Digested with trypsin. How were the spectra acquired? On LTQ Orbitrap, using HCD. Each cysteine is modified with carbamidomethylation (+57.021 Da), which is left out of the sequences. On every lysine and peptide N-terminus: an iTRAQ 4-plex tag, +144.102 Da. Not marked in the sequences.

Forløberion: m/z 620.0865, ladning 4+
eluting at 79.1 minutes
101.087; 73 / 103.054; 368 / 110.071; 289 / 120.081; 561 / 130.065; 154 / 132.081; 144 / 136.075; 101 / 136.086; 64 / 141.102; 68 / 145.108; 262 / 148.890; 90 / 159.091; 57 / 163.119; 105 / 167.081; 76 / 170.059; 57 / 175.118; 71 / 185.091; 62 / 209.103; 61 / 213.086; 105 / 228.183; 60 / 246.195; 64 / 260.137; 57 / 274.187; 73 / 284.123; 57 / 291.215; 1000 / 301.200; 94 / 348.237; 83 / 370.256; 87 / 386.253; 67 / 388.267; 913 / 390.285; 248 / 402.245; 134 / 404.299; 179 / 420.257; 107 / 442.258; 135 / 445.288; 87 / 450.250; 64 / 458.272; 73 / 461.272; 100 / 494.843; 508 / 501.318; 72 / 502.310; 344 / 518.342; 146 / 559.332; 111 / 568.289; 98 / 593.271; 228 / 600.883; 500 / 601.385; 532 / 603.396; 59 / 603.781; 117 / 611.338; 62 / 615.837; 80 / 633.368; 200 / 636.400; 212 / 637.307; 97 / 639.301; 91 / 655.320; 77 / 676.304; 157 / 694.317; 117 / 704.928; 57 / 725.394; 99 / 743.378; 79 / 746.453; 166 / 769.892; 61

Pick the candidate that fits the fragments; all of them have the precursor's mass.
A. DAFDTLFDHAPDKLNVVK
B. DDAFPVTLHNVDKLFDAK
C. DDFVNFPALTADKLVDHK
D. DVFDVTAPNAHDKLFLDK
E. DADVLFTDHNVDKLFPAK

A, which is DAFDTLFDHAPDKLNVVK.

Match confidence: near certain
Fragment annotation: 110.071 [Imm-H], 120.081 [Imm-F], 145.108 [tag ion], 185.091 [int(PD-CO)], 209.103 [int(HA)], 213.086 [int(PD)], 260.137 [b1], 274.187 [y1-NH3], 284.123 [int(APD)], 291.215 [y1], 390.285 [y2], 450.250 [a3], 494.843 [y6++], 501.318 [int(DKL)], 593.271 [b4], 600.883 [y8++], 601.385 [y8++ isotope], 603.396 [y4], 603.781 [b9++], 615.837 [precursor-NH3++++], 636.400 [y9++], 639.301 [b10++], 676.304 [b5-H2O], 694.317 [b5], 704.928 [y10++]